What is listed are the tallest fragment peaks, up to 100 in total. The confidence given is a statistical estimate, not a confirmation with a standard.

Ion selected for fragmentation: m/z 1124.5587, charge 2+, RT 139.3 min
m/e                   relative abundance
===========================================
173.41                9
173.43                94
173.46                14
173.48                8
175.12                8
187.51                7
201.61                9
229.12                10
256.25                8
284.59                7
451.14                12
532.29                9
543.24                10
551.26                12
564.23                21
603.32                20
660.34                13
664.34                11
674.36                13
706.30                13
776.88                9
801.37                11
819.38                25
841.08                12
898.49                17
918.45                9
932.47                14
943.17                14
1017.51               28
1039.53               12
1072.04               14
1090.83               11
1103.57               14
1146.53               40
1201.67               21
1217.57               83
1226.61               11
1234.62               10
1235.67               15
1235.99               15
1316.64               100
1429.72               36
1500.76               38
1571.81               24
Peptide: LYGDDIAAIVAEDEVAASQAAR (99%)
Matched intensity: 55%
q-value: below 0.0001
Neutral mass: 2247.103 Da
Order not shown by the fragments: L1-D5, D13-V15, S18-A21
Ion assignments:
  1316.64 y13
  1217.57 y12
  1146.53 y11
  1500.76 y15
  1429.72 y14
  1017.51 y10
  819.38 b8
  1571.81 y16
  564.23 b5
  603.32 y6
  932.47 b9
  674.36 y7
  451.14 int. YGDD
  801.37 b8-H2O
  229.12 int. DI
  532.29 y5
  175.12 y1

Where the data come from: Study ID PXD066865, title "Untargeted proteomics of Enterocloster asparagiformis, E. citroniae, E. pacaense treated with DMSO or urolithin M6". Experimental condition: material: cell lysate; treatment: vehicle (DMSO); time: 4 h. The proteins had been digested by trypsin. Tandem mass spectra were obtained on Orbitrap Fusion.